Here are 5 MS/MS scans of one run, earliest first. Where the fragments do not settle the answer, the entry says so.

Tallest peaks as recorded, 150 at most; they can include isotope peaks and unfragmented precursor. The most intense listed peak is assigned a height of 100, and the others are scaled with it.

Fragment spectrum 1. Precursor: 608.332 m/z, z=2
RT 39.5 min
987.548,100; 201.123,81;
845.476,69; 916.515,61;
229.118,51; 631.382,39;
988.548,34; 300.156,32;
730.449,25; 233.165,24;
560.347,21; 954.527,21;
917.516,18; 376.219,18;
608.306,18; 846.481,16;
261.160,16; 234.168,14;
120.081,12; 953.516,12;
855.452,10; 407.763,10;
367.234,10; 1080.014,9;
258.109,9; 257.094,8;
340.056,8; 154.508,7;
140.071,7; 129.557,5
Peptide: DIAADVAAITGAK
Match confidence: 0.99
From protein: GTP cyclohydrolase 1 (folE, A0A0D8FV45); Order not fixed by the main ion series: D1-I2, A8-I9, T10-K13
Explained peaks: a2 201.123, b2 229.118, internal AAD 258.109, b3 300.156, y4 376.219, y6 560.347, y7 631.382, y8 730.449, y9 845.476, y9+i 846.481, y10 916.515, y10+i 917.516, y11 987.548, y11+i 988.548

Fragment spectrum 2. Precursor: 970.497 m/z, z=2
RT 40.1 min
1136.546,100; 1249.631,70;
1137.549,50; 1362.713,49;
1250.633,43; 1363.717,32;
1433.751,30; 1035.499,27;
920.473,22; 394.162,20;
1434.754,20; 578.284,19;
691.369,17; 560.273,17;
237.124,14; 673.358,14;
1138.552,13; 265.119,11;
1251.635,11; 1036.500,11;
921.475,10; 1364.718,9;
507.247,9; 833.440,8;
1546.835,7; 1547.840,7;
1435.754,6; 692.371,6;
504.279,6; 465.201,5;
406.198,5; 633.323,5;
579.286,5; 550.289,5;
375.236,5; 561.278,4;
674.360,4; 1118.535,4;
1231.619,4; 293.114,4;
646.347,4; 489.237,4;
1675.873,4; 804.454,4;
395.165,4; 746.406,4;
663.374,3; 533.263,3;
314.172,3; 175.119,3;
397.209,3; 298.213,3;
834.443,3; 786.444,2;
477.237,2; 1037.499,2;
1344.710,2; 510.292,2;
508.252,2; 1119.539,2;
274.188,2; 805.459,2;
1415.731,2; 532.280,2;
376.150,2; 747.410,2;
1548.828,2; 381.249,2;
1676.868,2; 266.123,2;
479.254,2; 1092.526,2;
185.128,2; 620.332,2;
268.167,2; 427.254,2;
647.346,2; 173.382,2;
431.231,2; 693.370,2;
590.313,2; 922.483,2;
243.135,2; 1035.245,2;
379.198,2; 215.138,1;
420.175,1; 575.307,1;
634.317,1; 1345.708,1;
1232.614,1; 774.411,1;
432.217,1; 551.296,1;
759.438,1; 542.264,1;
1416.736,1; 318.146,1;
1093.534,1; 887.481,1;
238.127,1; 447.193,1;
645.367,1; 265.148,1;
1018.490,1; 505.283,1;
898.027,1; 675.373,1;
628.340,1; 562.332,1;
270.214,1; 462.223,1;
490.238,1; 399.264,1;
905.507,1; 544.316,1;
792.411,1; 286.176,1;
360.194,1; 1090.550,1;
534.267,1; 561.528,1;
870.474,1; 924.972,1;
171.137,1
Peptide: TYELALITDSSLEETVR
Match confidence: 0.99
From protein: Small ribosomal subunit protein bS6 (rpsF, A0A0D8FV68); Order not fixed by the main ion series: T1-Y2
Explained peaks: y1 175.119, internal LA 185.128, internal IT 215.138, a2 237.124, a2+i 238.127, internal EL 243.135, b2 265.119, b2+i 266.123, y2 274.188, internal YE 293.114, internal LAL 298.213, internal ELA 314.172, y3 375.236, b3-H2O 376.150, b3 394.162, b3+i 395.165, internal ALIT 399.264, internal YEL 406.198, internal ELAL 427.254, internal YELA 477.237, a4 479.254, b4-H2O 489.237, b4-H2O+i 490.238, y4 504.279, y4+i 505.283, b4 507.247, b4+i 508.252, a5 550.289, a5+i 551.296, b5-H2O 560.273, b5-H2O+i 561.278, b5 578.284, b5+i 579.286, y5 633.323, a6 663.374, b6-H2O 673.358, b6-H2O+i 674.360, b6 691.369, b6+i 692.371, b6+2i 693.370, y6 746.406, y6+i 747.410, b7-H2O 786.444, b7 804.454, b7+i 805.459, y7 833.440, y7+i 834.443, b8-H2O 887.481, b8 905.507, y8 920.473, y8+i 921.475, y8+2i 922.483, y9 1035.499, y9+i 1036.500, y9+2i 1037.499, y10-H2O 1118.535, y10-H2O+i 1119.539, y10 1136.546, y10+i 1137.549, y10+2i 1138.552, y11-H2O 1231.619, y11-H2O+i 1232.614, y11 1249.631, y11+i 1250.633, y11+2i 1251.635, y12-H2O 1344.710, y12-H2O+i 1345.708, y12 1362.713, y12+i 1363.717, y12+2i 1364.718, y13-H2O 1415.731, y13-H2O+i 1416.736, y13 1433.751, y13+i 1434.754, y13+2i 1435.754, y14 1546.835, y14+i 1547.840, y15 1675.873, y15+i 1676.868

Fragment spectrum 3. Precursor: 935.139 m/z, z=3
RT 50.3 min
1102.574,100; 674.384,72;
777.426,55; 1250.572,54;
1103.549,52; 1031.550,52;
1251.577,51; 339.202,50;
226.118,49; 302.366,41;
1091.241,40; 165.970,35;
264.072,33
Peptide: GSGISSDMESTVVPQLLAEIDGVETLR
Match confidence: 0.60
Next best: another sequence or form (confidence 0.40)
Explained peaks: internal PQ 226.118, internal PQL 339.202, y6 674.384, y14²⁺ 777.426, y9 1031.550, y10 1102.574, b13 1250.572, b13+i 1251.577

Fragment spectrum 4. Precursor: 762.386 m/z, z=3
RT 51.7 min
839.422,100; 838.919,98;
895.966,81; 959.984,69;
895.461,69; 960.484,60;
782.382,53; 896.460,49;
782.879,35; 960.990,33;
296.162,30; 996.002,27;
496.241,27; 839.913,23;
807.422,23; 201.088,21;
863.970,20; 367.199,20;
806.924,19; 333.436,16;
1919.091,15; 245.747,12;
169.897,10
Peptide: [-17.0265]-QALAEIISQVEALDM[+15.9949]DEVRR
Match confidence: 0.90
From protein: Thioredoxin (trxC, A0A0D8FYM1); Order not fixed by the main ion series: Q1-L3, S8-R20
Explained peaks: internal AE 201.088, b3 296.162, b4 367.199, b5 496.241, y13²⁺ 782.382, y13²⁺+i 782.879, y14-CH4SO²⁺ 806.924, y14-CH4SO²⁺+i 807.422, y14²⁺ 838.919, y14²⁺+i 839.422, y15²⁺ 895.461, y15²⁺+i 895.966, y15²⁺+2i 896.460, y16²⁺ 959.984, y16²⁺+i 960.484, y16²⁺+2i 960.990

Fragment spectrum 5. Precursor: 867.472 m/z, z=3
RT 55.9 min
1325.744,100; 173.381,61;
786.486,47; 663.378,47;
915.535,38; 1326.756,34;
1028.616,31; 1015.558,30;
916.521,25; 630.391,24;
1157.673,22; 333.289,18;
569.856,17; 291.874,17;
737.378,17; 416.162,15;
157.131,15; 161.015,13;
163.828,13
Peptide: VLFVDELAAGLM[+15.9949]PAELEGVTQLLR
Match confidence: 0.90
From protein: Arginine transport ATP-binding protein ArtM (artM, A0A0D8FQ33); Order not fixed by the main ion series: V1-G10, L11-M12, P13-A14, G18-V19, T20-R24
Explained peaks: y5 630.391, y12²⁺ 663.378, y7 786.486, y8 915.535, b10 1015.558, y9 1028.616, y10 1157.673, y12 1325.744, y12+i 1326.756

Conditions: Sample: Ferrimicrobium acidiphilum DSM 19497. Experimental condition: strain: DSM 19497; material: cells. Cleavage enzyme: trypsin. Acquired on Orbitrap Fusion with HCD.